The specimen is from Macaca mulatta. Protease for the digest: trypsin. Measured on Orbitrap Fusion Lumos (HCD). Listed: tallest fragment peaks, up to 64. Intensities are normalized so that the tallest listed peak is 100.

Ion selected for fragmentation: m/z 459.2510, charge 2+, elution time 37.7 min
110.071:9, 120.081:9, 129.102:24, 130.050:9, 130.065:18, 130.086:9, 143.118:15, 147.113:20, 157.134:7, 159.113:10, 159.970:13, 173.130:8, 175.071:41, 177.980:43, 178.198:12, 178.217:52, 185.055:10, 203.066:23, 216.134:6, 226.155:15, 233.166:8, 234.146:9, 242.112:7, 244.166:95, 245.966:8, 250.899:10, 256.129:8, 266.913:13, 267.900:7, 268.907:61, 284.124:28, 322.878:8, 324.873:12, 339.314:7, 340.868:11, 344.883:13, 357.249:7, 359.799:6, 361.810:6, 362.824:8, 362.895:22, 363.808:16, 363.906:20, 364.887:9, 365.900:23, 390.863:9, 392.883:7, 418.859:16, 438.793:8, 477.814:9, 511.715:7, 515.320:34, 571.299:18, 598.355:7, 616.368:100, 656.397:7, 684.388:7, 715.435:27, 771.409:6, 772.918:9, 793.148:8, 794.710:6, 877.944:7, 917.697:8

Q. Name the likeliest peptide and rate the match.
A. DSVTGTLPK [very strong, 99%]

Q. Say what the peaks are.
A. 616.368 -> y6+, 244.166 -> y2+, 175.071 -> a2+, 515.320 -> y5+, 284.124 -> b3-H2O+, 715.435 -> y7+, 129.102 -> y1-H2O+, 203.066 -> b2+, 147.113 -> y1+, 226.155 -> y2-H2O+, 185.055 -> b2-H2O+, 130.086 -> y1-NH3+, 598.355 -> y6-H2O+, 357.249 -> y3+

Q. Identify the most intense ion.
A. The peak at m/z 616.368 comes from y6+, that is, the last 6 residues (TGTLPK), charge 1+.

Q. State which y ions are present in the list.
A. y1, y2, y3, y5, y6 and y7.

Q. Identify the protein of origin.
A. Plasma kallikrein (KLKB1, A0A1D5Q7U7), residues 81 to 89; number of other genes with the same peptide: 1.

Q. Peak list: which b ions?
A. b2.